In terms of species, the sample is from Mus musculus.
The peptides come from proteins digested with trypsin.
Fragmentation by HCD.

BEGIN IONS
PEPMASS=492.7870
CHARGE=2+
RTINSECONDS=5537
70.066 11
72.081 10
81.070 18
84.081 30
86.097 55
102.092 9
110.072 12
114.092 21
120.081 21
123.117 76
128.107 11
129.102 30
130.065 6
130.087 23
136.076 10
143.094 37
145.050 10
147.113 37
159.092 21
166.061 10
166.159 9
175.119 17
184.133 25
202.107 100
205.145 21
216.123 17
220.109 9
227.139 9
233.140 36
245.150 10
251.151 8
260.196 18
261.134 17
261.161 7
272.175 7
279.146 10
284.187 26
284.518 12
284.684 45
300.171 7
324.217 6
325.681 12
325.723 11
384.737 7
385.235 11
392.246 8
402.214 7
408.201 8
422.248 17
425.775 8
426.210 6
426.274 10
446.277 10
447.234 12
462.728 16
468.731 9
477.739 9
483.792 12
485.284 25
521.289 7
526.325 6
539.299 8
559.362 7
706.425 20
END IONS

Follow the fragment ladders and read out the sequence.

For the precursor at m/z 492.7870 in charge state 2+, the neutral mass is 983.559 Da.

For the y series, read from the C-terminus and start from water plus a proton (19.018):
y1 147.113: +128.095 = K
y2 260.196: +113.083 = L/I
y3 446.277: +186.081 = W
y4 559.362: +113.085 = L/I
y5 706.425: +147.063 = F
The gap from the last y ion to the whole peptide (MH+) is 278.14, which corresponds to a gap of unknown composition

Beginning at a proton (1.007), read the b ions from the N-terminus:
b? 279.146: +278.139 = a gap of unknown composition
b? 426.210: +147.064 = F
b? 539.299: +113.089 = L/I
Taking water and the last b ion from MH+ leaves 427.26 = a gap of unknown composition

Reading, N- to C-terminus: <gap 278.139>FLWLK (unresolved stretches are given as masses). Each L may be isoleucine.

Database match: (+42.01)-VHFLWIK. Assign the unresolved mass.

278.139: (+42.01)-VH, 278.138 by calculation
The peptide's calculated mass is 983.559 Da.

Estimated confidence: strong, 90%
Fragment annotation: 72.081 immonium V, 84.081 immonium K-NH3, 86.097 immonium L/I, 110.072 immonium H, 114.092 a_1, 120.081 immonium F, 129.102 y_1-H2O, 130.087 y_1-NH3, 147.113 y_1, 159.092 immonium W, 251.151 a_2, 260.196 y_2, 261.134 b_2-H2O, 279.146 b_2, 408.201 b_3-H2O, 422.248 y_6^2, 426.210 b_3, 446.277 y_3, 521.289 b_4-H2O, 539.299 b_4, 559.362 y_4, 706.425 y_5